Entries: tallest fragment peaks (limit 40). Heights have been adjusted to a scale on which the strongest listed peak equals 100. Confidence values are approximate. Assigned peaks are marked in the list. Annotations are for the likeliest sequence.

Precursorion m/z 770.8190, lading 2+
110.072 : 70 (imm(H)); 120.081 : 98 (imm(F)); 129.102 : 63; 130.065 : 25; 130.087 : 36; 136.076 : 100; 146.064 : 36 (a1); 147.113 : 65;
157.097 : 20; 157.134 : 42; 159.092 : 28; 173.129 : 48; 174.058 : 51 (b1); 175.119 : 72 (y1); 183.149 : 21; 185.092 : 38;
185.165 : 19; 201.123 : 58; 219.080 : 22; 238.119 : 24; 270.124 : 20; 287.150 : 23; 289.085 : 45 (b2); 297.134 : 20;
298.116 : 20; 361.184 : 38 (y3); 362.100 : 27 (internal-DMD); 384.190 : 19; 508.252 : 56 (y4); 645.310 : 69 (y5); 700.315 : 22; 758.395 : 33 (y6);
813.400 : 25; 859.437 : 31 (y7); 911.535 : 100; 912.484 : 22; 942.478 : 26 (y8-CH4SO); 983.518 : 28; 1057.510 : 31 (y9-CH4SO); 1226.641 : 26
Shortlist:
1. (ac)-MDMDM(ox)TLHFGER | medium, 80%
2. (ac)-MDM(ox)DMTLHFGER | very low, 20%
The fragments leave the site open.
Protein match: Copper transport protein (CELE_F31E8.4, Q19936)
Organism: Caenorhabditis elegans

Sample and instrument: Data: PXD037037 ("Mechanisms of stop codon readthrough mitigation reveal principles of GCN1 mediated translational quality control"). Organisms in this study: Caenorhabditis elegans and Homo sapiens. Protein cleavage by trypsin. The fragmentation method was HCD, and the measurements were made on Q Exactive HF.